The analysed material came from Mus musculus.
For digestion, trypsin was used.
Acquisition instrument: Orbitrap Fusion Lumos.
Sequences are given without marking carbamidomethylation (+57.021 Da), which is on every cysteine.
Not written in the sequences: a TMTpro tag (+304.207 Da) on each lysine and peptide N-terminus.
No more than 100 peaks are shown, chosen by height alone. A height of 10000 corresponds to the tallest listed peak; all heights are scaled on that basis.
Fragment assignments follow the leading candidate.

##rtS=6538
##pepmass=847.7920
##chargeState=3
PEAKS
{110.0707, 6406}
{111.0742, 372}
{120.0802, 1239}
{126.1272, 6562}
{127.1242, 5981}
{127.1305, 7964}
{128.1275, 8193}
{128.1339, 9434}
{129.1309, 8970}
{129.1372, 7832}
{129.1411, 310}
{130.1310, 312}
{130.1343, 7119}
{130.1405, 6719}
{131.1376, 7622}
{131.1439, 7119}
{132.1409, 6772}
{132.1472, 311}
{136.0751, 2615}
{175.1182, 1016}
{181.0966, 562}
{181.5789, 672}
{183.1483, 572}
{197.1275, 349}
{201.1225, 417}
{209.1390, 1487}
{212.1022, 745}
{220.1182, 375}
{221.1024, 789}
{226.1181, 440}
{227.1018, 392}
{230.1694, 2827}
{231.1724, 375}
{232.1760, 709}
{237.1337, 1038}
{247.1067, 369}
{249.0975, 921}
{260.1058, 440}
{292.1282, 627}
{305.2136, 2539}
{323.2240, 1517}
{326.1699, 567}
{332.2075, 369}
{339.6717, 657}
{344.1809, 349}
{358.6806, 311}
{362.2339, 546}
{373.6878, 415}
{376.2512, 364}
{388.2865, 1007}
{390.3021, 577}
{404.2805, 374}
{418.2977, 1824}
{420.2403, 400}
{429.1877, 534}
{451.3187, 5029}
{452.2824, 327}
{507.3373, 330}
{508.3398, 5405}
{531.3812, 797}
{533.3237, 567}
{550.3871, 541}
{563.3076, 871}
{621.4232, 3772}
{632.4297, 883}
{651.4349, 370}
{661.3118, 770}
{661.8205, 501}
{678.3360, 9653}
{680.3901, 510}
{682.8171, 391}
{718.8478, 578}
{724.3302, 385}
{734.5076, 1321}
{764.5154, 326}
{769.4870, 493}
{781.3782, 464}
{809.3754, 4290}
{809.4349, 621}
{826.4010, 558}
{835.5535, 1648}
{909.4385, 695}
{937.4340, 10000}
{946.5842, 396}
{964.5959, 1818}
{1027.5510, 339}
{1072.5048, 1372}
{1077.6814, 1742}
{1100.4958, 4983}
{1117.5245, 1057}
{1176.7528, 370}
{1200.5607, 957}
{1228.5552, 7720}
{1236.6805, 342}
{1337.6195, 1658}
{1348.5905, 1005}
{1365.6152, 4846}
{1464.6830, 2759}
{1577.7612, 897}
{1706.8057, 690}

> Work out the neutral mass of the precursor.
2540.354 Da [(m/z − 1.00728) × 3].

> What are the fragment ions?
* 451.3187 = y1 +K
* 508.3398 = y2 +G
* 621.4232 = y3 +I
* 734.5076 = y4 +L
* 835.5535 = y5 +T
* 964.5959 = y6 +E
* 1077.6814 = y7 +I
* 1176.7528 = y8 +V
* 362.2339 = b1 +G
* 563.3076 = b3 +SN
* 678.3360 = b4 +D
* 809.3754 = b5 +M
* 937.4340 = b6 +Q
* 1100.4958 = b7 +Y
* 1228.5552 = b8 +Q
* 1365.6152 = b9 +H
* 1464.6830 = b10 +V
* 1577.7612 = b11 +I
* 1706.8057 = b12 +E
* 946.5842 = y6-H2O
* 661.3118 = b4-NH3
* 1348.5905 = b9-NH3
* 724.3302 = b10-NH3++
* 781.3782 = a5
* 909.4385 = a6
* 1072.5048 = a7
* 1200.5607 = a8
* 1337.6195 = a9
* 209.1390 = int. HV-CO
* 237.1337 = int. HV
* 260.1058 = int. MQ
* 292.1282 = int. QY
* 326.1699 = int. IET-H2O
* 344.1809 = int. IET
* 429.1877 = int. YQH
* 110.0707 = imm H
* 136.0751 = imm Y
* 305.2136 = tag ion
* 126.1272 = tag reporter
* 127.1242 = tag reporter
* 127.1305 = tag reporter
* 128.1275 = tag reporter
* 128.1339 = tag reporter
* 129.1309 = tag reporter
* 129.1372 = tag reporter
* 129.1411 = tag reporter
* 130.1310 = tag reporter
* 130.1343 = tag reporter
* 130.1405 = tag reporter
* 131.1376 = tag reporter
* 131.1439 = tag reporter
* 132.1409 = tag reporter
* 132.1472 = tag reporter
* 111.0742 = imm H M+1

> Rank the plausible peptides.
{"GSNDMQYQHVIETLIGK": "99%"}

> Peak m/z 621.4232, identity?
The signal at m/z 621.4232 is annotated y3: the last 3 residues (IGK), charge 1+.

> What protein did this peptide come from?
T-complex protein 1 subunit epsilon (Cct5, P80316), residues 497 to 513.

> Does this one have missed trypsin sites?
Missed sites: 0.